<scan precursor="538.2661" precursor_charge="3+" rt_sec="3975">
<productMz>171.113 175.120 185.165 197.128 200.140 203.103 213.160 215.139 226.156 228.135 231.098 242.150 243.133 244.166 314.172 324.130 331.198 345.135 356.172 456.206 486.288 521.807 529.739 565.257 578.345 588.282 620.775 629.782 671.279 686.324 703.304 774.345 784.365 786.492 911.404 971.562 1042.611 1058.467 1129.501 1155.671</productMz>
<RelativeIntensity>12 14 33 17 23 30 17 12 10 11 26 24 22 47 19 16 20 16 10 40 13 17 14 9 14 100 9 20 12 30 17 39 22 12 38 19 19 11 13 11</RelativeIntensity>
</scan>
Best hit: AAVLEAFHADPC(cam)SPK
Confidence: confident, 99%
Lower-ranked matches: none
Formula: C71H109N19O22S
Calculated monoisotopic mass: 1611.7715 Da
Precursor error: +3.1 ppm
Explained intensity: 68%
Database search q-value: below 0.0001
Measured neutral mass: 1611.776 Da
Residues the ladder does not order: A1-V3, P11-C12, P14-K15
Interpreted peaks: 588.282 y5 | 244.166 y2 | 456.206 y8²⁺ | 774.345 y7 | 911.404 y8 | 185.165 int(VL-CO) | 686.324 y12²⁺ | 242.150 b3 | 243.133 int(LE) | 629.782 y11²⁺ | 331.198 y3 | 314.172 y3-NH3 | 213.160 int(VL) | 703.304 y6 | 324.130 int(HAD) | 529.739 y9²⁺ | 1129.501 y10 | 171.113 int(AV) | 215.139 int(LE-CO) | 1058.467 y9 | 226.156 y2-H2O | 356.172 int(AFH) | 620.775 y11-H2O²⁺ | 565.257 y10²⁺

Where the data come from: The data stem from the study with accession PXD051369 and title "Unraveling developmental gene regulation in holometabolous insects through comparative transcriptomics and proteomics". The sample comes from Bombyx mori. Sample details: material: whole animal; time: pupa, day 3 post-pupation; stage: pupa. Peptides were produced with trypsin as the protease. The instrument in this experiment was Orbitrap Exploris 480; ions were fragmented by HCD.